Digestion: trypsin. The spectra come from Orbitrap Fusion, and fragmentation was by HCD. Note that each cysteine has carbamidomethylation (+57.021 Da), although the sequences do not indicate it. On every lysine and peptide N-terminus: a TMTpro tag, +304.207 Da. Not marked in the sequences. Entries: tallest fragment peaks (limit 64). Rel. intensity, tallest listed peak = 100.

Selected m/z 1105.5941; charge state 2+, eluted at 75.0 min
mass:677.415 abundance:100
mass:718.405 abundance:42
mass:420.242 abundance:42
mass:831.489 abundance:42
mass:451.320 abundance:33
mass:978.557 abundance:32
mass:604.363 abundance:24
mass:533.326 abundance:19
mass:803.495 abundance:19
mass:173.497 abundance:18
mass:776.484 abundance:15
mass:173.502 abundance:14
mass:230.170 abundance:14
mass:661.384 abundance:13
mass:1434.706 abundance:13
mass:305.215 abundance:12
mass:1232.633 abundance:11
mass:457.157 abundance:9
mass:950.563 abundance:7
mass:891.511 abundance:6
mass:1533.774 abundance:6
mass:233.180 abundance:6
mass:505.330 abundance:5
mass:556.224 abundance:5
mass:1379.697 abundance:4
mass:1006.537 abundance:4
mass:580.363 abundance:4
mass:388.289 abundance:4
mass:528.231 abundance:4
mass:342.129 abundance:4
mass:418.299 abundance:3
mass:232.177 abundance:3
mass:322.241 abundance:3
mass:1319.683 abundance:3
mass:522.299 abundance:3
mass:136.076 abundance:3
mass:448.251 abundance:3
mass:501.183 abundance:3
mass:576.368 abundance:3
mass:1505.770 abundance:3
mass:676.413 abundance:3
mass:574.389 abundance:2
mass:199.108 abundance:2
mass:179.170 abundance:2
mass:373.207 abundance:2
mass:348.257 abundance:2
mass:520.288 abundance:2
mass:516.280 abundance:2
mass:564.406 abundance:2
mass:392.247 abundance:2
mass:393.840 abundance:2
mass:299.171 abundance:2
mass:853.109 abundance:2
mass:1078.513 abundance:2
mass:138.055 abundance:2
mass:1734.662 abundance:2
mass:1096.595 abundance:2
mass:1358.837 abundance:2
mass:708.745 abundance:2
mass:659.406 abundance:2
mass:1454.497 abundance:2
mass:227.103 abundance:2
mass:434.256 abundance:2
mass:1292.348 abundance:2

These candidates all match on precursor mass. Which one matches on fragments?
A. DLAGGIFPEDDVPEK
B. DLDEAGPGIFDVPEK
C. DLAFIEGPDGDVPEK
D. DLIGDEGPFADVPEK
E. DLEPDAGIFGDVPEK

A

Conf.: secure, 99%
Peak annotations: 451.320: y1 | 580.363: y2 | 677.415: y3 | 776.484: y4 | 891.511: y5 | 1006.537: y6 | 1232.633: y8 | 1379.697: y9 | 420.242: b1 | 533.326: b2 | 604.363: b3 | 661.384: b4 | 718.405: b5 | 831.489: b6 | 978.557: b7 | 1319.683: b10 | 1434.706: b11 | 1533.774: b12 | 659.406: y3-H2O | 392.247: a1 | 505.330: a2 | 576.368: a3 | 803.495: a6 | 950.563: a7 | 1096.595: prec-H2O(2+) | 199.108: PE-CO internal | 227.103: PE internal | 299.171: LAGG internal | 342.129: PED internal | 457.157: PEDD internal | 556.224: PEDDV internal | 305.215: whole tag